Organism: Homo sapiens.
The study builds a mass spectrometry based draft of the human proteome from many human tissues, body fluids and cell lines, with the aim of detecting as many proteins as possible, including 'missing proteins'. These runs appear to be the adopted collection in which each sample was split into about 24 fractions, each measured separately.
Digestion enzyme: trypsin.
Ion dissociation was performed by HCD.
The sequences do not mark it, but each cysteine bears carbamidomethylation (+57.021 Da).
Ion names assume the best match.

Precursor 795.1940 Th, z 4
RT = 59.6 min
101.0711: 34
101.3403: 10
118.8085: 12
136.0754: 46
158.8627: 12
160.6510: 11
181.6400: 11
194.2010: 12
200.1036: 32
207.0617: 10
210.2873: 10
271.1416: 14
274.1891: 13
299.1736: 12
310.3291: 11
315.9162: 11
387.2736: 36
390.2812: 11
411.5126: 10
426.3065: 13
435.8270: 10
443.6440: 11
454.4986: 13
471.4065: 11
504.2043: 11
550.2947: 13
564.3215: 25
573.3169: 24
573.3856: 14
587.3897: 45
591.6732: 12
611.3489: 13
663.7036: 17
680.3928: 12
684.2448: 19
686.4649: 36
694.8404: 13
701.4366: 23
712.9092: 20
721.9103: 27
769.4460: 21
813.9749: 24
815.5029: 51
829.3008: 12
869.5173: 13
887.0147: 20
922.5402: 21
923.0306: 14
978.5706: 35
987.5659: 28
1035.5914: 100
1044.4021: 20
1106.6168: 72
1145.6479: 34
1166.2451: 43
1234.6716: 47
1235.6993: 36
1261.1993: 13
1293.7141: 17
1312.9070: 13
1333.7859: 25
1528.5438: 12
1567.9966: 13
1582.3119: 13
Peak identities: {"274.19": "y2 +VR", "387.27": "y3 +L", "587.39": "y5 +TV", "686.46": "y6 +V", "815.50": "y7 +E", "978.57": "y8 +Y", "1035.59": "y9 +G", "1106.62": "y10 +A", "1234.67": "y11 +Q", "426.31": "b4", "573.39": "b5 +F", "701.44": "b7 +GA", "987.57": "b10 +TGQ", "1145.65": "b12 +TG", "573.32": "b12 2+", "680.39": "b14 2+ +LT", "923.03": "b19 2+", "564.32": "b12-H2O 2+", "721.91": "b15-H2O 2+", "813.97": "b17-H2O 2+", "200.10": "int. QA", "299.17": "int. AVQ", "101.07": "imm(Q)", "136.08": "imm(Y)"}
Putative peptide: KIAIFGATGQTGLTTLAQ(deam)AVQAGYEVTVLVR
Certainty: likely
Close rivals: KIAIFGATGQTGLTTLAQAVQAGYEVTVLVR at M+1 (long shot); KIAIFGATGQTGLTTLAQAVQ(deam)AGYEVTVLVR (long shot)